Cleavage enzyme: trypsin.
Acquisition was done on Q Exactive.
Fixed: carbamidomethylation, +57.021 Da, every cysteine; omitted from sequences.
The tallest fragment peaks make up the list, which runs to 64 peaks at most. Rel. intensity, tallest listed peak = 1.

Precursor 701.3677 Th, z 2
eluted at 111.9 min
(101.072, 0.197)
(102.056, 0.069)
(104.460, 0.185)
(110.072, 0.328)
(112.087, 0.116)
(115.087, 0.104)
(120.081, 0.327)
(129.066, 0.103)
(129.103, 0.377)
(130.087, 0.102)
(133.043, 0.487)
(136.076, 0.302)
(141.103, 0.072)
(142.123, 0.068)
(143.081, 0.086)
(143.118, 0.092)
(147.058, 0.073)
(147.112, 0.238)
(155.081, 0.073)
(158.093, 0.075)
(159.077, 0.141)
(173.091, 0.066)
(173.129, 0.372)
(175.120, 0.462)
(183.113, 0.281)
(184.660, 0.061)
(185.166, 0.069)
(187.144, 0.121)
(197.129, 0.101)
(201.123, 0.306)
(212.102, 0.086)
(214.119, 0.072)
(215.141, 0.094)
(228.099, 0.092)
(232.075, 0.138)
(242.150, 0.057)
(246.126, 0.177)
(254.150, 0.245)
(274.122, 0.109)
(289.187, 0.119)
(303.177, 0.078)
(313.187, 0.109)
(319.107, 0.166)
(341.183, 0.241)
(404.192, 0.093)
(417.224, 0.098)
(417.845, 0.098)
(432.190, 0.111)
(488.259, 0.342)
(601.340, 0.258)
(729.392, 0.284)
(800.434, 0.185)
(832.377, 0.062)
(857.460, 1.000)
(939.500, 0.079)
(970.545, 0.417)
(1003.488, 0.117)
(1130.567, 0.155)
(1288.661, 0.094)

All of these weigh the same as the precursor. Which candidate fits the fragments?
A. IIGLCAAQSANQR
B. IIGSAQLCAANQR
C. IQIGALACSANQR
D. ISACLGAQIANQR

ISACLGAQIANQR, option D.

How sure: secure, 99%
Explained peaks:
y1+ +R 175.120
y2+ +Q 303.177
y3+ +N 417.224
y4+ +A 488.259
y5+ +I 601.340
y6+ +Q 729.392
y7+ +A 800.434
y8+ +G 857.460
y9+ +L 970.545
y10+ +C 1130.567
y12+ +SA 1288.661
b2+ +IS 201.123
b4+ +AC 432.190
y1-NH3+ 158.093
b2-H2O+ 183.113
b3-H2O+ 254.150
a2+ 173.129
int. GA 129.066
int. SA 159.077
int. AC 232.075
int. QI 242.150
int. CL-CO 246.126
int. CL 274.122
int. AQI 313.187
int. SAC 319.107
Q immonium 101.072
R-NH3 immonium 112.087
C(cam) immonium 133.043